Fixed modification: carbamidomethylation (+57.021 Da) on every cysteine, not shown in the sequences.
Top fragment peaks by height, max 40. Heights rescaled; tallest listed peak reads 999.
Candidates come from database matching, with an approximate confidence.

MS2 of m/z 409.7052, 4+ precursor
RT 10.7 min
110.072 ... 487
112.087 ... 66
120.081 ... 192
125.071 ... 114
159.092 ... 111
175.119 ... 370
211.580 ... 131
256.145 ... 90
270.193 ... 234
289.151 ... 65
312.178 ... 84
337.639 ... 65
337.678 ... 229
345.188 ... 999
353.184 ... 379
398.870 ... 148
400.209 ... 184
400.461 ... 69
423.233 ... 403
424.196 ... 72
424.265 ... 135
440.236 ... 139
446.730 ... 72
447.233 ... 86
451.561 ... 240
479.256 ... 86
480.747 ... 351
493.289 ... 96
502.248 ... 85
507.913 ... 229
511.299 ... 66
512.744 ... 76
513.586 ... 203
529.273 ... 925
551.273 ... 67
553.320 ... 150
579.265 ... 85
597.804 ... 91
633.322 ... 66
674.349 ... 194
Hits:
1. PWSAHPDASSARPTR, 99%
PTMs: none; Chemical formula: C70H106N24O22; Precursor error: +0.2 ppm; Matched intensity: 52%; Backbone bonds with an ion: 8 of 14; Protein: KAT8 regulatory NSL complex subunit 3 (KANSL3, Q9P2N6); Location: 44-58; Taxon: Homo sapiens; Order not fixed by the main ion series: A8-T14
Labelled peaks:
mz,ion
110.072,imm H
112.087,imm R-NH3
159.092,imm W
175.119,y1
256.145,a2
353.184,y10+++
398.870,y11+++
423.233,y8++
424.196,b4-H2O
451.561,y13+++
480.747,y9++
513.586,y14+++
529.273,y10++
551.273,a5
579.265,b5
597.804,y11++
633.322,y12++

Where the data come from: The sample material stems from Homo sapiens. Sample details: strain: U2OS; material: cells; method: Q Exactive HF; fraction: F5. The proteins were cleaved with trypsin. Ion dissociation was performed by HCD.